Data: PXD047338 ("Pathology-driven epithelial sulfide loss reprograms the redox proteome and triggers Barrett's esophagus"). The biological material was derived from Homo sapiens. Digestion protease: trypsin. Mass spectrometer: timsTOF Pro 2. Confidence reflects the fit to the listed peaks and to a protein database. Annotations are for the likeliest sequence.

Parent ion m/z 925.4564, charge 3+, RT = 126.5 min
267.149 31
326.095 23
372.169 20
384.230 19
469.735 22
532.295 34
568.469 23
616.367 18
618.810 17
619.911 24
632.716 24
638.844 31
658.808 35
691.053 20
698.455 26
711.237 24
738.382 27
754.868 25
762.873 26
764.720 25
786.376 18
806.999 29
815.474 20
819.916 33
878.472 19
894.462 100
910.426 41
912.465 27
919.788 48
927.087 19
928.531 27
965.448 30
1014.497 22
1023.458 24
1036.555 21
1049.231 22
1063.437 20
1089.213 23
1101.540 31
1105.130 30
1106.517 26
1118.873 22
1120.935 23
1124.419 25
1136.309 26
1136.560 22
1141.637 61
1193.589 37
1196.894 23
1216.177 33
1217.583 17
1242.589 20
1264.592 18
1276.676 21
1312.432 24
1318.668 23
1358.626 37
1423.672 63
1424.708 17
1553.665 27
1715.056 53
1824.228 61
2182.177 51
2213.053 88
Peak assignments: y8 (1023.458); y9 +L (1136.560); y10 +G (1193.589); y11 +A (1264.592); b8 (894.462); b12 (1276.676); b16(2+) (819.916); parent-NH3(3+) (919.788)
Best candidate: [-17.0265]-QLAELNKNPVEGFSAGLIDDNDLYR - 90%
Mods: cyclisation to pyroglutamate on the N-terminus
Elemental formula: C122H188N32O42
Explained intensity: 16%
Bond coverage: 6 of 24
Protein match: Ubiquitin-conjugating enzyme E2 G1 (UBE2G1, P62253)
Residues: 13-37
Organism: Homo sapiens